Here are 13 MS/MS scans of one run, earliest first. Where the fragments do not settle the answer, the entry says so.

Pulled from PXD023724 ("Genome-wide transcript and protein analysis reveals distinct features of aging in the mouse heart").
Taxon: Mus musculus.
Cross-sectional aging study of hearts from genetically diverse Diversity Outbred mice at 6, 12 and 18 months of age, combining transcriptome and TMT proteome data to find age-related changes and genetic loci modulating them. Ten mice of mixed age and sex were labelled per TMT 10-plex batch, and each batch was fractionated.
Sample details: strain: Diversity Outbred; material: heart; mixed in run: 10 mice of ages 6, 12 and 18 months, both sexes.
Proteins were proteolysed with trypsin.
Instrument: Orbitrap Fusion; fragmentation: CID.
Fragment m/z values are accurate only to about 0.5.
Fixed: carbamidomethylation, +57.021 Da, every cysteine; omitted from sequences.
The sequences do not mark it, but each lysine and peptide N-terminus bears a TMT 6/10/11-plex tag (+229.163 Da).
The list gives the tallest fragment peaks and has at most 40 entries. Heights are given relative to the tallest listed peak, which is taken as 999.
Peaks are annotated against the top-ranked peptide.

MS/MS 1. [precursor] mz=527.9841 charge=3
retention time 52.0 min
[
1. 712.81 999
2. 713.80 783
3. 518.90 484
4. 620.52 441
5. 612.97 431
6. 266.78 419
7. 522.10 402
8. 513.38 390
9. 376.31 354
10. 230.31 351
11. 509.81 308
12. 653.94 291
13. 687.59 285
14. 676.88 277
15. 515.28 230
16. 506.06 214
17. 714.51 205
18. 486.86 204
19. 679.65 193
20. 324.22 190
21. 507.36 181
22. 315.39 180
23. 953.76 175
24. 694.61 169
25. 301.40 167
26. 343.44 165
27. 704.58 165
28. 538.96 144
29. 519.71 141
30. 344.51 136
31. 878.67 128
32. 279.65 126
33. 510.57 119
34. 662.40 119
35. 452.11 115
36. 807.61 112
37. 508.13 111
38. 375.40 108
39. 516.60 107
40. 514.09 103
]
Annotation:
* 376.31 = y1 +K
* 266.78 = y2 2+ +R
* 324.22 = y3 2+ +N(deam)
* 704.58 = y4 +G
* 538.96 = y8 2+
* 620.52 = y9 2+ +Y
* 343.44 = b1 +I
* 694.61 = b4 +YST
* 807.61 = b5 +L
* 878.67 = b6 +A
* 515.28 = y2-NH3
* 315.39 = a1
* 522.10 = parent-H2O 3+
Proposed sequence: IYSTLAGN(deam)RK (0.99)

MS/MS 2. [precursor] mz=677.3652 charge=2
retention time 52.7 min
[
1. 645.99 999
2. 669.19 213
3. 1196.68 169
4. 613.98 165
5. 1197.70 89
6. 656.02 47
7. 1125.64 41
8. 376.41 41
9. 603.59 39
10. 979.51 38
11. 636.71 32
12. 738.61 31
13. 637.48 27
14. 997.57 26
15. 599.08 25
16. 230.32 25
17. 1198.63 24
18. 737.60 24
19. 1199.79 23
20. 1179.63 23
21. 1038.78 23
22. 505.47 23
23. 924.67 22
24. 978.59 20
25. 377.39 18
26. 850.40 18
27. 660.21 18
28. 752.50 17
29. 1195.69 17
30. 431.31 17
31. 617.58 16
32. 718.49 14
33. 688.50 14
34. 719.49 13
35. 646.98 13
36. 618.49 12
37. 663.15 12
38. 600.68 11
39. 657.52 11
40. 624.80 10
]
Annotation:
* 376.41 = y1 +K
* 505.47 = y2 +E
* 737.60 = y4 +TM
* 718.49 = b4
* 978.59 = b6 +ME
* 669.19 = parent-NH3 2+
Proposed sequence: SNWTMEK (0.75)

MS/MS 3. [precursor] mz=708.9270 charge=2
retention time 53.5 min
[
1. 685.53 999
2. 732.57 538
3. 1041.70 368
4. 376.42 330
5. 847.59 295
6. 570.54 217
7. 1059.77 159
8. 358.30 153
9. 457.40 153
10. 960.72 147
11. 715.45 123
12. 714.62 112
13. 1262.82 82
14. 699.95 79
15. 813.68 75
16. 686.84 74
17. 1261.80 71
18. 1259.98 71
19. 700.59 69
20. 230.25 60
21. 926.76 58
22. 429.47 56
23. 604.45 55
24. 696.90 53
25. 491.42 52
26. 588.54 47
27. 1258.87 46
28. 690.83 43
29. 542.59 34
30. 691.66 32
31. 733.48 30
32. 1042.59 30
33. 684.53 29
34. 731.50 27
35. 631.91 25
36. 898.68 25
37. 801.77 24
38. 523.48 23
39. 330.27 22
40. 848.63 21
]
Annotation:
* 376.42 = y1 +K
* 491.42 = y2 +D
* 604.45 = y3 +I
* 732.57 = y4 +Q
* 847.59 = y5 +N(deam)
* 960.72 = y6 +L
* 1059.77 = y7 +V
* 358.30 = b1 +Q
* 457.40 = b2 +V
* 570.54 = b3 +L
* 685.53 = b4 +N(deam)
* 813.68 = b5 +Q
* 926.76 = b6 +I
* 1041.70 = b7 +D
* 714.62 = y4-H2O
* 715.45 = y4-NH3
* 330.27 = a1
* 429.47 = a2
* 542.59 = a3
* 898.68 = a6
* 699.95 = parent-H2O 2+
* 733.48 = y4 13C
* 848.63 = y5 13C
* 1042.59 = b7 13C
Proposed sequence: QVLN(deam)QIDK (0.98)

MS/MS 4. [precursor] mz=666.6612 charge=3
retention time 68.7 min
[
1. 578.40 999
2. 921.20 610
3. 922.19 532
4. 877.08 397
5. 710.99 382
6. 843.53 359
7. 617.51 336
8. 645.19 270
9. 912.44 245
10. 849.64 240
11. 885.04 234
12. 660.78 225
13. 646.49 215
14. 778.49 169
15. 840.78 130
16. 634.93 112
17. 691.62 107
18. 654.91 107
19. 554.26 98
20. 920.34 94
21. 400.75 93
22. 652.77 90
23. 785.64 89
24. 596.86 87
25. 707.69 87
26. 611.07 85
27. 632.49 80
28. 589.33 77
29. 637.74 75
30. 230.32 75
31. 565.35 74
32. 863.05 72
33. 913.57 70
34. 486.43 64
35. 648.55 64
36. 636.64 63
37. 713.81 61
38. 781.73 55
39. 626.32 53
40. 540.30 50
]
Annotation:
* 578.40 = y5
* 778.49 = y7 +AE
* 691.62 = y14 2+
* 785.64 = y16 2+ +GM
* 849.64 = y17 2+ +Q
* 486.43 = b3 +AQG
* 617.51 = b4 +M
* 554.26 = b10 2+
* 611.07 = b11 2+ +L
* 646.49 = b12 2+ +A
* 710.99 = b13 2+ +E
* 877.08 = b16 2+ +GFQ
* 912.44 = b17 2+ +A
* 589.33 = a4
* 660.78 = parent-H2O 3+
Proposed sequence: AQGMPEGGGALAEGFQAR plus a sodium ion in place of a proton (+21.982 Da), site not determined (0.40)

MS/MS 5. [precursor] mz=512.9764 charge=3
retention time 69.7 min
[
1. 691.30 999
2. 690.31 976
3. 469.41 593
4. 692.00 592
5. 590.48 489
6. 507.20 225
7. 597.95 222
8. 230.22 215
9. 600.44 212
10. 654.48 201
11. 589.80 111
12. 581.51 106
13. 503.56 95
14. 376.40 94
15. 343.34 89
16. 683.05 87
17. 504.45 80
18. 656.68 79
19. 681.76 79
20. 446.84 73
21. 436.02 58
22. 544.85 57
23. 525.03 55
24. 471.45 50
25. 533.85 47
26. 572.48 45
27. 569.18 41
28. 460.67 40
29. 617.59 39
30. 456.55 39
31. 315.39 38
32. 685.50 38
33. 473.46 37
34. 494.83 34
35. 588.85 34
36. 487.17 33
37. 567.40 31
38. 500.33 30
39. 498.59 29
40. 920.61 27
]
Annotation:
* 376.40 = y1 +K
* 617.59 = y3 +LQ
* 533.85 = y8 2+
* 597.95 = y9 2+ +Q
* 343.34 = b1 +I
* 471.45 = b2 +Q
* 920.61 = b7
* 581.51 = b9 2+ +LQ
* 600.44 = y3-NH3
* 572.48 = b9-H2O 2+
* 315.39 = a1
* 507.20 = parent-H2O 3+
Proposed sequence: IQEGAAVLQK and a sodium ion in place of a proton (+21.982 Da), position not fixed by the fragments (0.35)

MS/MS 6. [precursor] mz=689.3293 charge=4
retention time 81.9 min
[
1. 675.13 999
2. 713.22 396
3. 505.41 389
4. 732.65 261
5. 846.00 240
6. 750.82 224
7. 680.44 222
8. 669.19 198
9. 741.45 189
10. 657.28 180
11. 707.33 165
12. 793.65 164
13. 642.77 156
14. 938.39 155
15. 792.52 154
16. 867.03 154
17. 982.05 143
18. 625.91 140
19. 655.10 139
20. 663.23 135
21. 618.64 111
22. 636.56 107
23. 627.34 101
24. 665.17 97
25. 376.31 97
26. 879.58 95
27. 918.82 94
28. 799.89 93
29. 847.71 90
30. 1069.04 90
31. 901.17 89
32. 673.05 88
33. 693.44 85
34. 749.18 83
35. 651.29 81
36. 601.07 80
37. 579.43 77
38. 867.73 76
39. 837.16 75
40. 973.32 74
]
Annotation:
* 376.31 = y1 +K
* 505.41 = y2 +E
* 618.64 = y3 +I
* 732.65 = y4 +N
* 846.00 = y14 2+
* 982.05 = y17 2+ +SGQ
* 579.43 = b3 +FDS
* 792.52 = b5 +NV
* 879.58 = b6 +S
* 1069.04 = b19 2+
* 867.73 = y5-H2O
* 837.16 = y14-H2O 2+
* 973.32 = y17-H2O 2+
* 713.22 = b12-H2O 2+
* 693.44 = b4 or b11 2+
Proposed sequence: FDSNVSGQSSFGTSPAADNIEK and a calcium ion in place of two protons (+37.947 Da), position not fixed by the fragments (0.40)

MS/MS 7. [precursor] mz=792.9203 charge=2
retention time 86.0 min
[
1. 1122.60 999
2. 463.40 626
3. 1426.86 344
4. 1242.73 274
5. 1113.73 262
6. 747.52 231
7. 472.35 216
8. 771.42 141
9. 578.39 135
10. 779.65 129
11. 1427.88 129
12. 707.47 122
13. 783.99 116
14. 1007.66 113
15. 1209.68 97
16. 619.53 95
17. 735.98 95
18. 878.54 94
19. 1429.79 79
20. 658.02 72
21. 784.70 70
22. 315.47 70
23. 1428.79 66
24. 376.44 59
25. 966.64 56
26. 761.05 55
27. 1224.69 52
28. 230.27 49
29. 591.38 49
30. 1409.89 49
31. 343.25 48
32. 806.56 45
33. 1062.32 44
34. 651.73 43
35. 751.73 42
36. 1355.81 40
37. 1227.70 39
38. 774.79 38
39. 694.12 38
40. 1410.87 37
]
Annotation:
* 376.44 = y1 +K
* 463.40 = y2 +S
* 578.39 = y3 +D
* 707.47 = y4 +E
* 806.56 = y5 +V
* 966.64 = y6 +C
* 1113.73 = y7 +F
* 1242.73 = y8 +E
* 343.25 = b1 +I
* 472.35 = b2 +E
* 619.53 = b3 +F
* 779.65 = b4 +C
* 878.54 = b5 +V
* 1007.66 = b6 +E
* 1122.60 = b7 +D
* 1209.68 = b8 +S
* 1224.69 = y8-H2O
* 315.47 = a1
* 591.38 = a3
* 783.99 = parent-H2O 2+
Proposed sequence: IEFCVEDSK (0.99)

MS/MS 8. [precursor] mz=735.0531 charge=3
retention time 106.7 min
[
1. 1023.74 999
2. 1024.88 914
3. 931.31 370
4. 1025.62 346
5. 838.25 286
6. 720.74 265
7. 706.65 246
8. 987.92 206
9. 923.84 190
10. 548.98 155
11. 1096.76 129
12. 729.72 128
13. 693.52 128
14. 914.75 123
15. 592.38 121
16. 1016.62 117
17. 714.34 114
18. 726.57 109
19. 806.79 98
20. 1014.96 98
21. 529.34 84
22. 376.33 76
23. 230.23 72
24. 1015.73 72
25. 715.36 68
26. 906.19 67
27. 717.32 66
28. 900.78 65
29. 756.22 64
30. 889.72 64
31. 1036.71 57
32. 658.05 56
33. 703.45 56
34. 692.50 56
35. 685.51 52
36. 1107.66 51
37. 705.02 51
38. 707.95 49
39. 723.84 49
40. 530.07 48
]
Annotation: no ion series assigned
Proposed sequence: not identified

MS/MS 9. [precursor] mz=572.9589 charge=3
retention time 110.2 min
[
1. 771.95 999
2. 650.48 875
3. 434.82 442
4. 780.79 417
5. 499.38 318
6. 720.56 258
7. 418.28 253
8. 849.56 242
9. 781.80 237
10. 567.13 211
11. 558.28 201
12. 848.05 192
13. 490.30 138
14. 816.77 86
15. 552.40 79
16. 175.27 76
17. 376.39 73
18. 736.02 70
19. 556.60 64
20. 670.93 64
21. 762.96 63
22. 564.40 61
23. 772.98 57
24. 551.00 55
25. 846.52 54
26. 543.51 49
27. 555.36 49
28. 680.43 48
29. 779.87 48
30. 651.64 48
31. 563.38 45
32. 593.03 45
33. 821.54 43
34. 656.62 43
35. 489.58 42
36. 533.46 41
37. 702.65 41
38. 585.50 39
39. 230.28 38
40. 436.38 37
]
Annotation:
* 175.27 = y1 +R
* 418.28 = y3 +QD
* 555.36 = y4 +D(na)
* 434.82 = y7 2+ +LSL
* 499.38 = y8 2+ +E
* 670.93 = y11 2+ +LTE
* 720.56 = b4
* 849.56 = b5 +E
* 650.48 = b9 2+
* 771.95 = b11 2+ +QD
* 563.38 = a3
* 490.30 = b2 or y8-H2O 2+
* 567.13 = parent-H2O 3+
Proposed sequence: FLTEELSLDQDR, carrying a sodium ion in place of a proton (+21.982 Da) at an undetermined site (0.90)

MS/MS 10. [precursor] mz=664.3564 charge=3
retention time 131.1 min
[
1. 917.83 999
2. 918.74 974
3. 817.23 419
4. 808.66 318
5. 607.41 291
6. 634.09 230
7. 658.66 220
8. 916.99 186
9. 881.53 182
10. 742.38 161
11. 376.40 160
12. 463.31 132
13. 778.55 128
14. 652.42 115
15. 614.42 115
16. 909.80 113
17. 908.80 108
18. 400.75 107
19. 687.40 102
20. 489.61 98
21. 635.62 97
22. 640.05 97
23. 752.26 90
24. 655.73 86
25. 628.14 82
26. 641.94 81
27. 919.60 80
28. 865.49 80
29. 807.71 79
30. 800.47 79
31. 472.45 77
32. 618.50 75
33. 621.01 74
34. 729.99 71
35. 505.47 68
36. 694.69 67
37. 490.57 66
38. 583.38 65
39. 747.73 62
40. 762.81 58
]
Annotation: no ion series assigned
Proposed sequence: no reliable match

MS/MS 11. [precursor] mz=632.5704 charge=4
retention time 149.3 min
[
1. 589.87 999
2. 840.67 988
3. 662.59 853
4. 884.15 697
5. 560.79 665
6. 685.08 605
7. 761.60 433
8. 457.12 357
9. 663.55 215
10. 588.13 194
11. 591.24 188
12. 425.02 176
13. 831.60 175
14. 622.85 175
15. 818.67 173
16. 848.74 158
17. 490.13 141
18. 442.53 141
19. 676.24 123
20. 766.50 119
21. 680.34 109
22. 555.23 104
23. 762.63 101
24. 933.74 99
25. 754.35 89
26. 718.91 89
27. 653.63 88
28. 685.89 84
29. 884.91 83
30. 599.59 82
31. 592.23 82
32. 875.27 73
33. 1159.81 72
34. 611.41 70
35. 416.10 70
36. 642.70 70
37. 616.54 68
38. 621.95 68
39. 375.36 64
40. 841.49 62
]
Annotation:
* 375.36 = y3 +VTR
* 490.13 = y4 +D
* 766.50 = y6 +YI
* 588.13 = y10 2+
* 685.08 = y12 2+ +PP
* 840.67 = y15 2+ +PVD
* 884.15 = y16 2+ +S
* 933.74 = y17 2+ +V
* 591.24 = b3 +FTL
* 662.59 = b4 +A
* 761.60 = b5 +V
* 848.74 = b6 +S
* 425.02 = b6 2+
* 1159.81 = b9 +PVD
* 875.27 = y16-H2O 2+
* 831.60 = y15-H2O 2+ or b6-NH3
* 592.23 = b3 13C
* 663.55 = b4 13C
* 762.63 = b5 13C
Proposed sequence: FTLAVSPVDPPGTPDYIDVTR plus a calcium ion in place of two protons (+37.947 Da), site not determined (0.40)

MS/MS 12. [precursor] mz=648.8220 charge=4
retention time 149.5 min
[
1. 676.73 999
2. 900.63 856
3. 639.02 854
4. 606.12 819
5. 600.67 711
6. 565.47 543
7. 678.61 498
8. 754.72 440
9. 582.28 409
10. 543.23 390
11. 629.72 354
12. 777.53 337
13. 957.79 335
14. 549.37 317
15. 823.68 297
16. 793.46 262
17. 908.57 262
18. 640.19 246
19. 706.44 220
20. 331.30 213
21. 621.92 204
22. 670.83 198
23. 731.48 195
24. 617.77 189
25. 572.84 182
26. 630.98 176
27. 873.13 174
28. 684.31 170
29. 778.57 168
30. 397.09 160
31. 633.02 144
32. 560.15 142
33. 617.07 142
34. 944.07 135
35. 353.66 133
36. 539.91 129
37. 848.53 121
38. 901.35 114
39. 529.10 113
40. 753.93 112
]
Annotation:
* 331.30 = y3 +GVR
* 565.47 = y5 +YA
* 678.61 = y6 +I
* 777.53 = y7 +V
* 848.53 = y8 +A
* 621.92 = y11 2+ +E(ca)QV
* 900.63 = y16 2+
* 944.07 = y17 2+ +S
* 543.23 = b3 +QGQ
* 706.44 = b4 +Y
* 793.46 = b5 +S
* 823.68 = b12 2+
* 873.13 = b13 2+ +V
* 908.57 = b14 2+ +A
* 957.79 = b15 2+ +V
Proposed sequence: QGQYSPM(ox)AIEEQVAVIYAGVR, carrying a calcium ion in place of two protons (+37.947 Da) at an undetermined site (0.85); QGQYSP(ox)MAIEEQVAVIYAGVR with a calcium ion in place of two protons (+37.947 Da); the site is not settled (0.05)
These differ only in where the modification sits.

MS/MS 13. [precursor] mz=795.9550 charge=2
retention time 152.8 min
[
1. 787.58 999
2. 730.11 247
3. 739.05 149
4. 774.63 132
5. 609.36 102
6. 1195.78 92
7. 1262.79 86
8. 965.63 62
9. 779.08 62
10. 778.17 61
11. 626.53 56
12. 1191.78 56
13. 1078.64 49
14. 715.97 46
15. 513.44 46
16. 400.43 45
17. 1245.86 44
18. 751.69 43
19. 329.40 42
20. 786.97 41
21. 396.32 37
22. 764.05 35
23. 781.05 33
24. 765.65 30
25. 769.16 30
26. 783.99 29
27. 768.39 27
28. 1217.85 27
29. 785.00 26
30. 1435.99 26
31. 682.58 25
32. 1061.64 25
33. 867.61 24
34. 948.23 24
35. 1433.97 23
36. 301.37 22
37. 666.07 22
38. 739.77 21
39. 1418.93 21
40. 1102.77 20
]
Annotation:
* 965.63 = y8
* 1078.64 = y9 +I
* 1191.78 = y10 +L
* 1262.79 = y11 +A
* 329.40 = b1 +V
* 400.43 = b2 +A
* 513.44 = b3 +L
* 626.53 = b4 +I
* 739.77 = b5 +L
* 867.61 = b6 +Q
* 1217.85 = b9 +NVD(na)
* 1061.64 = y9-NH3
* 301.37 = a1
* 786.97 = parent-H2O 2+
Proposed sequence: VALILQNVDLQN plus a sodium ion in place of a proton (+21.982 Da), site not determined (0.90)